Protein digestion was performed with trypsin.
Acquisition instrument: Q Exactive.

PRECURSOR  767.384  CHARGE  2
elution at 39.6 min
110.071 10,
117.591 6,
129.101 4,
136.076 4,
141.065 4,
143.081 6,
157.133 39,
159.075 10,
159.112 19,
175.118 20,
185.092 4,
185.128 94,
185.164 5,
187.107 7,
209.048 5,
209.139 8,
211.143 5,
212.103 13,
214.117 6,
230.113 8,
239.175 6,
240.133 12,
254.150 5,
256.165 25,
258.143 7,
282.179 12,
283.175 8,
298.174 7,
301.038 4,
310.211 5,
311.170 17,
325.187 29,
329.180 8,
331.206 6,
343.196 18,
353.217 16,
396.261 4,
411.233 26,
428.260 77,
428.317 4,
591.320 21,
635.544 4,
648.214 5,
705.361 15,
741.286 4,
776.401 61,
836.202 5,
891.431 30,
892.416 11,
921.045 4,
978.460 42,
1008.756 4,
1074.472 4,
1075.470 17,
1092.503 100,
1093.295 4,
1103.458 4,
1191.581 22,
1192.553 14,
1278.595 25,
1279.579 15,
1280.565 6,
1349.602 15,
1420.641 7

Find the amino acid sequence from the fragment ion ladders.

Neutral precursor mass: 1532.753 Da, from m/z 767.384 at charge 2+.

Stepping through the y ions from the C-terminus, beginning from water plus a proton (19.018):
y1 175.118: +156.100 = R
y ion 331.206: +156.088 = a gap that may be R, or G + V (this step gives no order)
y ion 428.260: +97.054 = P
y ion 591.320: +163.060 = Y
y ion 705.361: +114.041 = N
y ion 776.401: +71.040 = A
y ion 891.431: +115.030 = D
y ion 978.460: +87.029 = S
y ion 1092.503: +114.043 = N
y ion 1278.595: +186.092 = a gap that may be W, or S + V (this step gives no order)
From the end of the y ladder to the whole peptide (MH+): 255.17 = a gap that may be R + V (this step gives no order)

The b ladder begins at 1.007 (a proton) and is read from the N-terminus:
b2 185.128: +184.121 = a gap that may be A + L/I (this step gives no order)
b3 256.165: +71.037 = A
b4 343.196: +87.031 = S

From b 343.196, y 1092.503 and the neutral mass: 99.07 = V

Partial sequence: <184.121>ASVNSDANYP<156.088>R.

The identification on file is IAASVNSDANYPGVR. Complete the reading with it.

Gap 184.121 -> IA (184.121)
Gap 156.088 -> GV (156.090)
Calculated mass 1532.758 Da; observed 1532.753 Da.

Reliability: secure
Matched peaks:
imm(Y) 136.076
internal AS-H2O 141.065
internal AA 143.081
a(2) 157.133
internal AS 159.075
internal SV-CO 159.112
y(1) 175.118
b(2) 185.128
internal SV 187.107
internal AAS-H2O 212.103
internal VN 214.117
internal AAS 230.113
internal ASV-H2O 240.133
internal PGV 254.150
b(3) 256.165
internal ASV 258.143
b(4)-H2O 325.187
internal AASV 329.180
y(3) 331.206
b(4) 343.196
y(4)-NH3 411.233
y(4) 428.260
y(5) 591.320
y(6) 705.361
y(7) 776.401
y(8) 891.431
y(9) 978.460
y(10)-NH3 1075.470
y(10) 1092.503
y(12) 1278.595